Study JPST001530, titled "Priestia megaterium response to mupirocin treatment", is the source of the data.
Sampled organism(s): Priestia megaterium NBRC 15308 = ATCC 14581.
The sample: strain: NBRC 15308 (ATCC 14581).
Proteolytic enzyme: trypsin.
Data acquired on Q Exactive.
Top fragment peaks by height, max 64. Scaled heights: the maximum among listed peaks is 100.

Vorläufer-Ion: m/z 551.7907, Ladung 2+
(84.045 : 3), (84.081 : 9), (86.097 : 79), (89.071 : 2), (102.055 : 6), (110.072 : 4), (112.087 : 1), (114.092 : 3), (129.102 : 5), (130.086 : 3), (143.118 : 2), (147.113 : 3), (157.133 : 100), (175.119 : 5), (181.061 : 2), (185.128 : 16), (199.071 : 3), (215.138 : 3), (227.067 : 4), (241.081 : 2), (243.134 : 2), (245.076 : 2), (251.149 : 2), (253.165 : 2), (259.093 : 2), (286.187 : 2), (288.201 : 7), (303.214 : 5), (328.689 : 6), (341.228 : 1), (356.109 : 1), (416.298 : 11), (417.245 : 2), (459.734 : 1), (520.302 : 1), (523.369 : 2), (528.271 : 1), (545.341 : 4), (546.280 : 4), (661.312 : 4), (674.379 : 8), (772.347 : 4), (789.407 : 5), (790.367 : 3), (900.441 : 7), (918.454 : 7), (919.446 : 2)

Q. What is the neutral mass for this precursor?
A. Take the m/z, subtract 1.00728, multiply what remains by 2, and you get 1101.567 Da.

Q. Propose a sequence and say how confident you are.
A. AIEDEEIRK (0.99)

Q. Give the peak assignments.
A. 84.045 is imm E-H2O; 84.081 is imm K-NH3; 86.097 is imm L/I; 102.055 is imm E; 112.087 is imm R-NH3; 129.102 is y1-H2O+; 130.086 is y1-NH3+; 147.113 is y1+; 157.133 is a2+; 185.128 is b2+; 215.138 is int IE-CO; 227.067 is int ED-H2O; 241.081 is int EE-H2O; 243.134 is int IE; 245.076 is int ED; 259.093 is int EE; 286.187 is y2-NH3+; 303.214 is y2+; 328.689 is y5-H2O++; 416.298 is y3+; 459.734 is y7++; 545.341 is y4+; 674.379 is y5+; 789.407 is y6+; 900.441 is y7-H2O+; 918.454 is y7+

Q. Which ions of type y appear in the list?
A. y1, y2, y3, y4, y5, y6 and y7.

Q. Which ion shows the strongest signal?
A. The identity of the m/z 157.133 peak is a2+: the first 2 residues (AI), charge 1+, minus CO.